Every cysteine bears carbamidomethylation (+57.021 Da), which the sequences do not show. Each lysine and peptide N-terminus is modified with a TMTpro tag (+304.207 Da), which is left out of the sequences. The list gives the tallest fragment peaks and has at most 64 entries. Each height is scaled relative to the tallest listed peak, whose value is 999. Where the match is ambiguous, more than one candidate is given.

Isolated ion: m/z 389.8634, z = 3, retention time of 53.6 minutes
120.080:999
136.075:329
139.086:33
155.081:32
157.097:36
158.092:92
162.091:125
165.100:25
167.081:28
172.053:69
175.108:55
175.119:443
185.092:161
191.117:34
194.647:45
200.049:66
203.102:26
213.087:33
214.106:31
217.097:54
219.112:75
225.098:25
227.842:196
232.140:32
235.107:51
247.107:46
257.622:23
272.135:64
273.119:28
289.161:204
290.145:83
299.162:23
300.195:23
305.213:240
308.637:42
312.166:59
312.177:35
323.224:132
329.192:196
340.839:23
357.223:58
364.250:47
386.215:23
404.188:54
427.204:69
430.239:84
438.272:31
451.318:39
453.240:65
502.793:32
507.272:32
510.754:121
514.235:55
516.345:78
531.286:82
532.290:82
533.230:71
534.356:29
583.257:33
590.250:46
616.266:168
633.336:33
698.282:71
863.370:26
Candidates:
1) FDSSHDR (90%)
Chemical formula: C43[13C]7H75N13[15N]2O17 | Backbone bonds with an ion: 4 of 6 | Protein: Peptidyl-prolyl cis-trans isomerase FKBP5 (FKBP5, Q13451) | Neutral mass: 1166.568 Da | Residues whose order the peaks leave open: F1-S3
Marked peaks:
175.119 → y1
290.145 → y2
427.204 → y3
214.106 → y3^2
514.235 → y4
257.622 → y4^2
158.092 → y1-NH3
272.135 → y2-H2O
273.119 → y2-NH3
583.257 → y5-H2O
698.282 → y6-H2O
120.080 → Imm-F
305.213 → intact tag

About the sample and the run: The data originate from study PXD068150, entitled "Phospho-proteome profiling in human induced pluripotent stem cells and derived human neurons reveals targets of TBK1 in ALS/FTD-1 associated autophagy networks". The sample material stems from Homo sapiens. Experimental condition: method: TMTpro 18-plex, Orbitrap HCD MS2. Protein cleavage by trypsin. Precursors were fragmented using HCD.